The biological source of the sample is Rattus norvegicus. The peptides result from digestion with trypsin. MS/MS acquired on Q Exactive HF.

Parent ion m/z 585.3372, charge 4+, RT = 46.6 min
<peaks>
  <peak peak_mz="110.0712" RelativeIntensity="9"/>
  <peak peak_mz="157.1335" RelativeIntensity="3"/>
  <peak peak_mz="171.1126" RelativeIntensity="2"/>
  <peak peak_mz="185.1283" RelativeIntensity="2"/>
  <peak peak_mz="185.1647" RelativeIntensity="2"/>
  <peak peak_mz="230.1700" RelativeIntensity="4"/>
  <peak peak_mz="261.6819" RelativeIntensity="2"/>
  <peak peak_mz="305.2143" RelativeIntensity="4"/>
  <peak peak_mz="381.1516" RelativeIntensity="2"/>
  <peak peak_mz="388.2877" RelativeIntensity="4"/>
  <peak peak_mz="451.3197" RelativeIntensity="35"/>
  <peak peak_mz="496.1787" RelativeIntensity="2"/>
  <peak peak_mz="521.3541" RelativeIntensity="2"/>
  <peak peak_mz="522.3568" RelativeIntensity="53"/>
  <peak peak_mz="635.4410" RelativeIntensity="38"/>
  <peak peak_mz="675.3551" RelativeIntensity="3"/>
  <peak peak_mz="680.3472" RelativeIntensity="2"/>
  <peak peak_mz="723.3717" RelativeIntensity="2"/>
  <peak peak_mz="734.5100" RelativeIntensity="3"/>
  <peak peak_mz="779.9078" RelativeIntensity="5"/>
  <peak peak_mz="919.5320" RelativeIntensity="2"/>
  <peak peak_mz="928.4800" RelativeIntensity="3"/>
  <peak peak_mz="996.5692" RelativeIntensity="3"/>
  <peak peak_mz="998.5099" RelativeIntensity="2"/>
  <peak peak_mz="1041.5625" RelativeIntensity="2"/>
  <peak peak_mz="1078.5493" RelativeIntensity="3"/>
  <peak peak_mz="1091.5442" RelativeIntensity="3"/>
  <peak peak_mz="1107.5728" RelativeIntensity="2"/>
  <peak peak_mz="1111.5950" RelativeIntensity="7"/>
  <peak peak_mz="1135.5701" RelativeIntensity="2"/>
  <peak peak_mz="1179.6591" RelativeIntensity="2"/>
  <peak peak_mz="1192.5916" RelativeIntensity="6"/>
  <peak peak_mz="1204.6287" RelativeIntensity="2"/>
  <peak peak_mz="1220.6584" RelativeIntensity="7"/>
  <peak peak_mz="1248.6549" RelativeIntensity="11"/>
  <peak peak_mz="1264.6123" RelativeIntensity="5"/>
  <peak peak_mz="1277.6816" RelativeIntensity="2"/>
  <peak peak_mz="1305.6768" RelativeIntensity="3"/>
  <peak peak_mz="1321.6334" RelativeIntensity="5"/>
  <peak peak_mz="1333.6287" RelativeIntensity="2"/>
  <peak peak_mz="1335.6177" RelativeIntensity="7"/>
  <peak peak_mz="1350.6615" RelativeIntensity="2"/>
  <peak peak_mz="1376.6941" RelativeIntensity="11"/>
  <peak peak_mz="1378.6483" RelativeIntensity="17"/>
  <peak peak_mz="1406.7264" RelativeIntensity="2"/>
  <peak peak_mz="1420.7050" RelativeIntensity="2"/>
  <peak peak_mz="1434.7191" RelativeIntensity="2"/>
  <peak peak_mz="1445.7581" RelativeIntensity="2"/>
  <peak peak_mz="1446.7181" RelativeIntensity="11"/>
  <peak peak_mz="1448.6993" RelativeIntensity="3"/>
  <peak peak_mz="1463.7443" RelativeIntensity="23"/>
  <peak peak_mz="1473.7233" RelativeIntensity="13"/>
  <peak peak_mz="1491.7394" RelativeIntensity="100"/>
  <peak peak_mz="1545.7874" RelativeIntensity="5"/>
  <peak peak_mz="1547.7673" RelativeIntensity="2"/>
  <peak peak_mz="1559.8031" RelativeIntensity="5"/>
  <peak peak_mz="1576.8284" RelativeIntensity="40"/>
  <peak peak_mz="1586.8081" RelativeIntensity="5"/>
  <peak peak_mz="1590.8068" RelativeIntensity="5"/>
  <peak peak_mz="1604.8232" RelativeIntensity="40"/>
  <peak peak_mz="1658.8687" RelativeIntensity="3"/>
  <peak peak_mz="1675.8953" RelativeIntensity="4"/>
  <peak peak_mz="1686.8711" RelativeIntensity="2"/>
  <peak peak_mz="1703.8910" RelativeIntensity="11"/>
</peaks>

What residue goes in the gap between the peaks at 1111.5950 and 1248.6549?
A difference of 137.0599 is observed; it matches histidine (H), residue mass 137.0589.

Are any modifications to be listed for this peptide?
Yes: a TMTpro tag on K6 and a TMTpro tag on K15.

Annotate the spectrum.
451.3197 y1 +K[TMTpro]; 522.3568 y2 +A; 261.6819 y2++; 635.4410 y3 +I; 734.5100 y4 +V; 171.1126 b2 +LG; 996.5692 b6; 1111.5950 b7 +D; 1248.6549 b8 +H; 1491.7394 b10 +EN; 1604.8232 b11 +I; 1703.8910 b12 +V; 680.3472 b9-H2O++; 1473.7233 b10-H2O; 1586.8081 b11-H2O; 1686.8711 b12-NH3; 1220.6584 a8; 1463.7443 a10; 1576.8284 a11; 1675.8953 a12; 157.1335 internal-IA-CO; 185.1283 internal-IA; 381.1516 internal-HEN; 496.1787 internal-DHEN; 110.0712 H immonium; 305.2143 cleaved tag

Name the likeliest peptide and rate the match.
LGETYK[TMTpro]DHENIVIAK[TMTpro] - 99%